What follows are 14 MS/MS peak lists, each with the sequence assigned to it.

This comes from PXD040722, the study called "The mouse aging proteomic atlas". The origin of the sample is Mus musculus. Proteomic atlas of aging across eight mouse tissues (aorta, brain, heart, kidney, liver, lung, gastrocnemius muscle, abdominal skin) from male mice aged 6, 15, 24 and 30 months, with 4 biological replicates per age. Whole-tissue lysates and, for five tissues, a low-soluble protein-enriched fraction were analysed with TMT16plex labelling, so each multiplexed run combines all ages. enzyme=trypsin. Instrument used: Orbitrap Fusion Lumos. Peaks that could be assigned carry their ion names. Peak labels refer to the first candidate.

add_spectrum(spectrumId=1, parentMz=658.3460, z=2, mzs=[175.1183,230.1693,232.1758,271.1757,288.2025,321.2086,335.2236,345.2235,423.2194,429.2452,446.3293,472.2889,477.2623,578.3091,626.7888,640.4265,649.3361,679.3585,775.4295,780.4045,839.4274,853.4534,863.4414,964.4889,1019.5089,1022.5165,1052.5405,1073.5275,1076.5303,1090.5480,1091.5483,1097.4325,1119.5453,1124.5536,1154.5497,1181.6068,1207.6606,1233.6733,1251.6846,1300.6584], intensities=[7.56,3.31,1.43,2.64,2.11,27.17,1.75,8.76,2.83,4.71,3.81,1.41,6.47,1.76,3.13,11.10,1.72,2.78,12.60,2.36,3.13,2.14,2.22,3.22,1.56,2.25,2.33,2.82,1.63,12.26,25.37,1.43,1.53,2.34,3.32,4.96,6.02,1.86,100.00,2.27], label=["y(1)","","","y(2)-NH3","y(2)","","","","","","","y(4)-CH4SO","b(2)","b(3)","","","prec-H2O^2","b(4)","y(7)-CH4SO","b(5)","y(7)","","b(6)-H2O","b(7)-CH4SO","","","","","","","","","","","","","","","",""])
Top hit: (+304.21)-GDTTTTM(+15.99)LR
Est. probability: 90%
Elemental formula: C47[13C]7H95N13[15N]2O20S | From protein: Collagen alpha-1(XII) chain (Col12a1, Q60847) | Residues: 863-871

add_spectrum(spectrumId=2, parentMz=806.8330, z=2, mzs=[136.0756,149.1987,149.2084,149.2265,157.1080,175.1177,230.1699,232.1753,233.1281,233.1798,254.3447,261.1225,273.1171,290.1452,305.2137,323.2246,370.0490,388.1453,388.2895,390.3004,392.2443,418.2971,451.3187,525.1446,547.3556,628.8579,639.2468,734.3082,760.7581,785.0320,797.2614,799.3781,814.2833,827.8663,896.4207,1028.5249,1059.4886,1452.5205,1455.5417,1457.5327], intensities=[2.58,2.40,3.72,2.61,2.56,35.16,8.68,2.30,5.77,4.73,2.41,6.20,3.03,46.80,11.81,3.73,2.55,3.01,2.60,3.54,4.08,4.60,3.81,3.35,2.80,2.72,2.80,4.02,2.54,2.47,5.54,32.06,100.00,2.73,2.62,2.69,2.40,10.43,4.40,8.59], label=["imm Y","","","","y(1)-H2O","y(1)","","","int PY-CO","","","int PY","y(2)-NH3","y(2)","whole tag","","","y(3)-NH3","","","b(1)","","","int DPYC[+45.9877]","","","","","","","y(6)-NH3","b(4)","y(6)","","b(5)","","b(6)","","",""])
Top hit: [+304.2071]-SYEDPYC[+45.9877]DDR
Est. probability: 90%
From protein: Plakophilin-4 (Pkp4, Q68FH0) | Residues: 1136-1145

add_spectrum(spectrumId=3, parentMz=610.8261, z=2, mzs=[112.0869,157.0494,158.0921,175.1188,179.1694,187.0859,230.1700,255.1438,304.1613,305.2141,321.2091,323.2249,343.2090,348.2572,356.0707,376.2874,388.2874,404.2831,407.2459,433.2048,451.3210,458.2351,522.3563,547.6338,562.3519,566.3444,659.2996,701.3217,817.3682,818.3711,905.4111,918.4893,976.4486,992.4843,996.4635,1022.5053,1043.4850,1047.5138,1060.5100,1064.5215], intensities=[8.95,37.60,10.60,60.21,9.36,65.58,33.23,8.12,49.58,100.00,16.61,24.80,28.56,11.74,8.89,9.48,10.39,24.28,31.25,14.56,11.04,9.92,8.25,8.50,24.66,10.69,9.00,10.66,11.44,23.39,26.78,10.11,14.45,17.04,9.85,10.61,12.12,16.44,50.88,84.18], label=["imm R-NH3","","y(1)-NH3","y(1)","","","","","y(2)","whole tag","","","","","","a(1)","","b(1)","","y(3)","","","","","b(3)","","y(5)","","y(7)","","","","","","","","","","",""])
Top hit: (+304.21)-VGTPEEER
Est. probability: 98%
Elemental formula: C45[13C]7H86N12[15N]2O19 | From protein: ATP synthase subunit C lysine N-methyltransferase (Atpsckmt, Q9D1Z3) | Residues: 4-11

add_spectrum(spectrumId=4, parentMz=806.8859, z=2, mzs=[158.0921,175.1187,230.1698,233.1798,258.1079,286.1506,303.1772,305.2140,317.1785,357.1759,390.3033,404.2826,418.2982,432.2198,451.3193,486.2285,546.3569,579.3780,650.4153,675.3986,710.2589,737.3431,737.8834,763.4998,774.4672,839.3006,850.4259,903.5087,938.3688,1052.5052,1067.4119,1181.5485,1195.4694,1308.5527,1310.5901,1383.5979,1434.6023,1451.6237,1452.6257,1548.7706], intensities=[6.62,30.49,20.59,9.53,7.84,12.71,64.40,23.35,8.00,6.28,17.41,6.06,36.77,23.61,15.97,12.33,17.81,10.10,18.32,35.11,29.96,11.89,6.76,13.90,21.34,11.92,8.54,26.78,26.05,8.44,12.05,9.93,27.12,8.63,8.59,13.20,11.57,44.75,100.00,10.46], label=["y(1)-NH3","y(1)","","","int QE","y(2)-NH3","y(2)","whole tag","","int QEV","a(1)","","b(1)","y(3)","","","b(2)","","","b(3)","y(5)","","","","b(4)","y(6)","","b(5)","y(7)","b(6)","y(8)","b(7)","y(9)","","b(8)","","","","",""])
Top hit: [+304.2071]-LQEVEC[+45.9877]EEQR
Est. probability: 90%
From protein: Sorting nexin-1 (Snx1, Q9WV80) | Residues: 313-322

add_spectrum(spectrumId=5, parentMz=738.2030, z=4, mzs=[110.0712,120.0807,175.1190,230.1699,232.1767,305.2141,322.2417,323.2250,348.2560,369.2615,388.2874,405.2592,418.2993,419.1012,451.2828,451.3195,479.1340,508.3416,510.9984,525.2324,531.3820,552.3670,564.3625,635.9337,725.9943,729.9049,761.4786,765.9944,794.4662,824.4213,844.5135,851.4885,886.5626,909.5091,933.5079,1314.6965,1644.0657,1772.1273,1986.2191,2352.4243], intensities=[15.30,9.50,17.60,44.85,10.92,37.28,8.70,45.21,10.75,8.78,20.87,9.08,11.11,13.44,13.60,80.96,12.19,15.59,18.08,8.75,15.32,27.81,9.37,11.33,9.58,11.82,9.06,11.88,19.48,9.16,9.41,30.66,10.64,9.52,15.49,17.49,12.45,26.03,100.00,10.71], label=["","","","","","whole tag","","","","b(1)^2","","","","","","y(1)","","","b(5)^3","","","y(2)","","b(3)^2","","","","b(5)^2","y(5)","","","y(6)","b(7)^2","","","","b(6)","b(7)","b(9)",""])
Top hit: (+304.21)-K(+304.21)TK(+304.21)PYIQVDIGGGQTK(+304.21)
Est. probability: 99%
Elemental formula: C109[13C]28H229N25[15N]8O36 | From protein: Endoplasmic reticulum chaperone BiP (Hspa5, P20029) | Residues: 124-139

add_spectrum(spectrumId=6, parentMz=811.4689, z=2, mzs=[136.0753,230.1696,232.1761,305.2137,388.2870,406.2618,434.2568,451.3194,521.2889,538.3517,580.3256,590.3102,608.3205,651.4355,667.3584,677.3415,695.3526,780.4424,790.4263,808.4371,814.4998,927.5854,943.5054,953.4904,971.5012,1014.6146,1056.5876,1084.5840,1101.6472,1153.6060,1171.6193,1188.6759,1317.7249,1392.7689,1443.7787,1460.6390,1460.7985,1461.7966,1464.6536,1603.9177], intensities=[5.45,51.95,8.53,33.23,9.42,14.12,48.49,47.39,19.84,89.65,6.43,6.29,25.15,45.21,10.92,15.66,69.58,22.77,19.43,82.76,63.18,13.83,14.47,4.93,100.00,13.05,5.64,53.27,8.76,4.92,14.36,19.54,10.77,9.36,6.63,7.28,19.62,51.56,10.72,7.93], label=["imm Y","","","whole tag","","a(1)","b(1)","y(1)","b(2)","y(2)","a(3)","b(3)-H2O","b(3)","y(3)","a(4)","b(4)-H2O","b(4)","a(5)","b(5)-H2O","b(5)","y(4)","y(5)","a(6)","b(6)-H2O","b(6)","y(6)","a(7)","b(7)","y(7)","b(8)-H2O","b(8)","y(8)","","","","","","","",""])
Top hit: (+304.21)-ESSSIYISK(+304.21)
Est. probability: 99%
Elemental formula: C60[13C]14H122N12[15N]4O23 | From protein: UDP-glucose 6-dehydrogenase (Ugdh, O70475) | Residues: 347-355

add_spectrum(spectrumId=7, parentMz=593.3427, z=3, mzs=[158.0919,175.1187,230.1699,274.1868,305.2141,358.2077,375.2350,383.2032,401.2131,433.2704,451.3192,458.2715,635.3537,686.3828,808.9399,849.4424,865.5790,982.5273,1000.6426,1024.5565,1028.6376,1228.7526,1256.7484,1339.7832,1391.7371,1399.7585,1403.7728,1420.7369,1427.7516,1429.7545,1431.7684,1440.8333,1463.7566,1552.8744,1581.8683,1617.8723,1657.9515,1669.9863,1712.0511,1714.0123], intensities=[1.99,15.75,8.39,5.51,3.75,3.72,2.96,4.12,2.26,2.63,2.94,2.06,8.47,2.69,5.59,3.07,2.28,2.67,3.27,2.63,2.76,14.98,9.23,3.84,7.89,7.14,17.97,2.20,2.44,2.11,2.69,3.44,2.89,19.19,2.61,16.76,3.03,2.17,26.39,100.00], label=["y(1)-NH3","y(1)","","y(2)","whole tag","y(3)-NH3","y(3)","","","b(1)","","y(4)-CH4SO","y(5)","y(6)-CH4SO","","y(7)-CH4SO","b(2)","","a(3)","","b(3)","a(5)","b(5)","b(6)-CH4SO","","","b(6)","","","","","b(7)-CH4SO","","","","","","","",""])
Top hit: (+304.21)-QK(+304.21)YDIM(+15.99)TVR
Est. probability: 99%
Elemental formula: C66[13C]14H134N16[15N]4O22S | From protein: Isoform B1e16 of Troponin T, fast skeletal muscle (Tnnt3, Q9QZ47-7) | Residues: 220-228

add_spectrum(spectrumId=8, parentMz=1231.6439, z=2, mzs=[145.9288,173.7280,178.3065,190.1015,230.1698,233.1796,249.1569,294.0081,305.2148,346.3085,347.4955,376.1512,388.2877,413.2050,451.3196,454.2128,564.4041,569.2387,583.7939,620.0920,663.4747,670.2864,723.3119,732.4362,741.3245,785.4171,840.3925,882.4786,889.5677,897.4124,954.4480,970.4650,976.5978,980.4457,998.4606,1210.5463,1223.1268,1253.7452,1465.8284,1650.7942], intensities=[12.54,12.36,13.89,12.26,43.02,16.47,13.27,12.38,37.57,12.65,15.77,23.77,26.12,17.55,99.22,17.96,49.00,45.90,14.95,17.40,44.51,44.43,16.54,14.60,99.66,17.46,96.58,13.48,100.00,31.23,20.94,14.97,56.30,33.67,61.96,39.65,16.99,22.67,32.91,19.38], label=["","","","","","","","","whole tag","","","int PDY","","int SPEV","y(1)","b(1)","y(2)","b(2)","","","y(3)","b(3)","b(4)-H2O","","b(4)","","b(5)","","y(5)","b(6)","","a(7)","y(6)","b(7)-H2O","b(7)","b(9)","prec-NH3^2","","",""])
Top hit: [+304.2071]-C[+45.9877]DTAVGTPDYISPEVLK[+304.2071]
Est. probability: 90%

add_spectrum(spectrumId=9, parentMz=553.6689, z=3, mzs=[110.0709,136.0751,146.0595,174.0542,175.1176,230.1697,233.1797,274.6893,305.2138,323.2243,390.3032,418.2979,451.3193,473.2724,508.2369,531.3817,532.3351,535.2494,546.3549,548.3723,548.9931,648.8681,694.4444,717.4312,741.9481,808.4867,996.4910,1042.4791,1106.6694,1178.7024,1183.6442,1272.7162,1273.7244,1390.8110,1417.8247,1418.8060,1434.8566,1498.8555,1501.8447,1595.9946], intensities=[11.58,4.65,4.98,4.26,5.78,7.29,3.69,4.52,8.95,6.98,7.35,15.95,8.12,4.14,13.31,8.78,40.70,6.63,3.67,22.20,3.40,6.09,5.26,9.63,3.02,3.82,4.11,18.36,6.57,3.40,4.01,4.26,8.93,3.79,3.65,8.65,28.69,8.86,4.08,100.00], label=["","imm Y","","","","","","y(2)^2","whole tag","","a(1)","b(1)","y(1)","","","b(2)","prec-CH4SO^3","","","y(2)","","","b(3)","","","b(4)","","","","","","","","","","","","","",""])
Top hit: (+304.21)-ILYNM(+15.99)RPK(+304.21)
Est. probability: 99%
Elemental formula: C63[13C]14H129N15[15N]4O18S | From protein: Inositol 1,4,5-trisphosphate-gated calcium channel ITPR1 (Itpr1, P11881) | Residues: 2111-2118

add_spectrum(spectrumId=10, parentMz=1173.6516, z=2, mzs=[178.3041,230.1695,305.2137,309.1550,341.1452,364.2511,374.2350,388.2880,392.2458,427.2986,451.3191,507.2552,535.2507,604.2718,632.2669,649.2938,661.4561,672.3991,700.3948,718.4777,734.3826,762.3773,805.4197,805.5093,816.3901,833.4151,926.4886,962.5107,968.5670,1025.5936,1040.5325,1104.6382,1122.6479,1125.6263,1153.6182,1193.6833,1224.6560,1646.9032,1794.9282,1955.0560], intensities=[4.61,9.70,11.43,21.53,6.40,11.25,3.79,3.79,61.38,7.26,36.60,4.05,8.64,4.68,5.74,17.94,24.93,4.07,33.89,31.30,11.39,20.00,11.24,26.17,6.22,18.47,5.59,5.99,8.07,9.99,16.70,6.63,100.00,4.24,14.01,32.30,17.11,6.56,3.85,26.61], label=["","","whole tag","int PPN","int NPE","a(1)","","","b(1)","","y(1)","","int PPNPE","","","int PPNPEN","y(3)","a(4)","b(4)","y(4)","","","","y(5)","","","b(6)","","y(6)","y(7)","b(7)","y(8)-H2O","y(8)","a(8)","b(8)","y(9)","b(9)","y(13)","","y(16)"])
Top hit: (+304.21)-SPPNPENIAPGYSGPLK(+304.21)
Est. probability: 99%
Elemental formula: C94[13C]14H170N22[15N]4O31 | From protein: Myozenin-2 (Myoz2, Q9JJW5) | Residues: 116-132

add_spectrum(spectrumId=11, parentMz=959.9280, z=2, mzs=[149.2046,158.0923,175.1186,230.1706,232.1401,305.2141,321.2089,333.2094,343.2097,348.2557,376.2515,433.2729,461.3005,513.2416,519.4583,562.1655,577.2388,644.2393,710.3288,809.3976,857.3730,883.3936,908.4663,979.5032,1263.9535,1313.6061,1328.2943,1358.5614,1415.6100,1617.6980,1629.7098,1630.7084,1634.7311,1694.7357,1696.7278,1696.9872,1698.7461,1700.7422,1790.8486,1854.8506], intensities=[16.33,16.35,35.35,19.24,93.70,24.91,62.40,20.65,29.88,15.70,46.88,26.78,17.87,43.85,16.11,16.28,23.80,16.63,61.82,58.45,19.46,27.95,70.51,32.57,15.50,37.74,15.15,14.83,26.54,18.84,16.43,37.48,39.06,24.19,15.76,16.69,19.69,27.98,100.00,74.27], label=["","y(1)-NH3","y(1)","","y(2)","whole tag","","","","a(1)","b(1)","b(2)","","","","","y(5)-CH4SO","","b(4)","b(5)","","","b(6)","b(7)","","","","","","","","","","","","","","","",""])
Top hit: [+304.2071]-AGC[+45.9877]QVVAPSDM[+15.9949]M[+15.9949]DGR
Est. probability: 90%
From protein: Delta-aminolevulinic acid dehydratase (Alad, P10518) | Residues: 160-174

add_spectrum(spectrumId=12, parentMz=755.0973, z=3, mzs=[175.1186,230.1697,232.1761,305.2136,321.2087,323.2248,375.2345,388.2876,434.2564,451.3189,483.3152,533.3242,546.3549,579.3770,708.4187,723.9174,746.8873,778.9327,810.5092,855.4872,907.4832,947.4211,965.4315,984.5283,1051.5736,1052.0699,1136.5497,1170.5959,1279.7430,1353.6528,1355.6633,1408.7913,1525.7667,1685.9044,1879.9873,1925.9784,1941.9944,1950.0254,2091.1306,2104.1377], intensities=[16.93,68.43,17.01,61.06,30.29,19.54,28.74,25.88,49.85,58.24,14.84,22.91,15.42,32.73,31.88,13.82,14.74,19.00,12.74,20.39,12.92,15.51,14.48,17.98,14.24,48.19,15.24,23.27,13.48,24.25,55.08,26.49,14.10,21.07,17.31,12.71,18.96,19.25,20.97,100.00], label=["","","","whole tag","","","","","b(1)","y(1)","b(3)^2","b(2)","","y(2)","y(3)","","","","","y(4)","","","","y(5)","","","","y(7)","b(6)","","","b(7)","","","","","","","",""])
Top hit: (+304.21)-EVK(+304.21)QGEEFEQK(+304.21)
Est. probability: 99%
Elemental formula: C82[13C]21H166N18[15N]6O31 | From protein: Adenylate kinase isoenzyme 1 (Ak1, Q9R0Y5) | Residues: 98-108

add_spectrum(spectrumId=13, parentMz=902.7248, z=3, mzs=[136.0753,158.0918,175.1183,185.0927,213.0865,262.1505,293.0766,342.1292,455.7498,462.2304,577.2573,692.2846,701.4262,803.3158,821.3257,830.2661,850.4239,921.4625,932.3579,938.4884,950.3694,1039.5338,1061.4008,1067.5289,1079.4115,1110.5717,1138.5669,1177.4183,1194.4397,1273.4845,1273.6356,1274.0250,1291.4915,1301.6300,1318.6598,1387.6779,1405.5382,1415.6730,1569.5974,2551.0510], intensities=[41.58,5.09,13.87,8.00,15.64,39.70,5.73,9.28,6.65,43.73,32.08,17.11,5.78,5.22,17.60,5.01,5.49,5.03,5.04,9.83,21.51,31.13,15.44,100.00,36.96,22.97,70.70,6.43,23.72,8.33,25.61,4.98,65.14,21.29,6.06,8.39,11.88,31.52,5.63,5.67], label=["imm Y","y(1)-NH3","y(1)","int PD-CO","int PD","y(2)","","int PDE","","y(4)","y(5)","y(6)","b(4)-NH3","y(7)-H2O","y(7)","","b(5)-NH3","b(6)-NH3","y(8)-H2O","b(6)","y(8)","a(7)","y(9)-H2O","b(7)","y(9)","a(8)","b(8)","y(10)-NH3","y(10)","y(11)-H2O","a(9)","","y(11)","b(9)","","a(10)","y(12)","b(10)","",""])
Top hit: [+304.2071]-RASVC[+45.9877]AEAYNPDEEEDDAESR
Est. probability: 90%
From protein: cAMP-dependent protein kinase type II-beta regulatory subunit (Prkar2b, P31324) | Residues: 110-130

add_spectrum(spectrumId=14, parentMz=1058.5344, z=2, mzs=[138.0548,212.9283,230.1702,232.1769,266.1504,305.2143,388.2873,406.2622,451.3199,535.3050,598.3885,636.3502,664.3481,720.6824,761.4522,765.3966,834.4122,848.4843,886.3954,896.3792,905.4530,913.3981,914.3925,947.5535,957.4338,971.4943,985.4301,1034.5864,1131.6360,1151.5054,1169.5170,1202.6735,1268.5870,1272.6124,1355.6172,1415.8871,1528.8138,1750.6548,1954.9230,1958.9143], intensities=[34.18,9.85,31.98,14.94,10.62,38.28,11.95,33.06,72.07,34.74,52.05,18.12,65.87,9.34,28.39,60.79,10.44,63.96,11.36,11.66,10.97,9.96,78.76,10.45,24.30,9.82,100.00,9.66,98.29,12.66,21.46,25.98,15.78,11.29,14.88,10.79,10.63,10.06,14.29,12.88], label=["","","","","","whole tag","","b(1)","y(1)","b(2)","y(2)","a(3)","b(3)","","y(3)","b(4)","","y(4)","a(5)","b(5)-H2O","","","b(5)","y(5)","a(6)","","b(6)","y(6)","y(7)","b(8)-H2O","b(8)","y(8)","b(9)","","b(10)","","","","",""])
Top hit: [+304.2071]-TEETC[+45.9877]APSVSYFK[+304.2071]
Est. probability: 90%
From protein: G1/S-specific cyclin-D1 (Ccnd1, P25322) | Residues: 34-46